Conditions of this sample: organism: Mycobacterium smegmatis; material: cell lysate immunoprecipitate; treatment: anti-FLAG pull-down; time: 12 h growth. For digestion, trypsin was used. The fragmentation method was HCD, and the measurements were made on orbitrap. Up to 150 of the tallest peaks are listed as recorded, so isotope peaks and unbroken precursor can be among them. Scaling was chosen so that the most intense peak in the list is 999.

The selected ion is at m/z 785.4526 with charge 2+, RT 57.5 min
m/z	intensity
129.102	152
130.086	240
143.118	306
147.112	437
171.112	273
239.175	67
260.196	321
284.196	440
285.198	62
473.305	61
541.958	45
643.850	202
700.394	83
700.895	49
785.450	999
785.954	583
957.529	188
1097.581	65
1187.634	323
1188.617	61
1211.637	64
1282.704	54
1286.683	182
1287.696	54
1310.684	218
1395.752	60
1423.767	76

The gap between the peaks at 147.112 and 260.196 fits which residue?
A gap of 113.084 fits leucine or isoleucine (L/I), residue mass 113.084.

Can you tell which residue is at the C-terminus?
Lysine (K)

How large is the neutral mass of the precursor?
M = (m/z − 1.00728) × 2 = 1568.891 Da.

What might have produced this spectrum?
GILVTEGVRGDGGVLK
Estimated confidence: confident, 99%

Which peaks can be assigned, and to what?
129.102 y1-H2O; 130.086 y1-NH3; 143.118 a2; 147.112 y1; 171.112 b2; 260.196 y2; 284.196 b3; 285.198 b3 13C; 473.305 y5; 643.850 y13 2+; 700.394 y14 2+; 700.895 y14 2+ 13C; 785.450 precursor 2+; 785.954 precursor 2+ 13C; 957.529 y10; 1097.581 b11; 1187.634 y12; 1211.637 b13; 1282.704 a14; 1286.683 y13; 1287.696 y13 13C; 1310.684 b14; 1423.767 b15